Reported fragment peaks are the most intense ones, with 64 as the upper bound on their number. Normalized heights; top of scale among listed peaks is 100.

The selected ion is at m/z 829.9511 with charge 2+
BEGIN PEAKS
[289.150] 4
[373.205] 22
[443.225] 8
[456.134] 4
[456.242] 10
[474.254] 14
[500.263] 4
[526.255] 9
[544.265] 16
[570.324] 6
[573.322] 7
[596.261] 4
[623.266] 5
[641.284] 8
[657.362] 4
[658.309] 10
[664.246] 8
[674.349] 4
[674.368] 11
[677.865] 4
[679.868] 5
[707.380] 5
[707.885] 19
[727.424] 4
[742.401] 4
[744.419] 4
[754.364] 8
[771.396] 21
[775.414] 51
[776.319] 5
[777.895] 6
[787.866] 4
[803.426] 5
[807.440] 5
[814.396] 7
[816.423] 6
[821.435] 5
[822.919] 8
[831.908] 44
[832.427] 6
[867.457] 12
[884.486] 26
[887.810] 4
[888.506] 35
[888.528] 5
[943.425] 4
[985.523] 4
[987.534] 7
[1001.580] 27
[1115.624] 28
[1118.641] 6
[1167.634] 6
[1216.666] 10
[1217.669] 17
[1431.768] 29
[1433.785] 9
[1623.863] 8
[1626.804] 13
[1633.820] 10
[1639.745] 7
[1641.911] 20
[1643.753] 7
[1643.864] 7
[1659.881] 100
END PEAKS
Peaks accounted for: 373.21 (y3), 474.25 (y4), 573.32 (y5), 674.37 (y6), 775.41 (y7), 888.51 (y8), 1001.58 (y9), 1115.62 (y10), 1216.67 (y11), 1431.77 (y13), 443.23 (b4), 544.27 (b5), 658.31 (b6), 771.40 (b7), 884.49 (b8), 985.52 (b9), 456.24 (y4-H2O), 707.38 (y13-H2O^2), 526.26 (b5-H2O), 641.28 (b6-NH3), 754.36 (b7-NH3), 867.46 (b8-NH3), 1167.63 (b11-H2O), 821.44 (p-NH3^2)
Shortlist:
1) (+57.02)-GISQTNLITTVTPEK | 50%
Neutral mass: 1657.888 Da

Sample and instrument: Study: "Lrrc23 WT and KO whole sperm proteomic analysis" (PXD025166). The sample is from Mus musculus. Recorded for this sample: material: sperm; genotype: wild type; extract: urea lysate, trypsin digest. Protein cleavage by trypsin. Spectra were acquired on timsTOF Pro.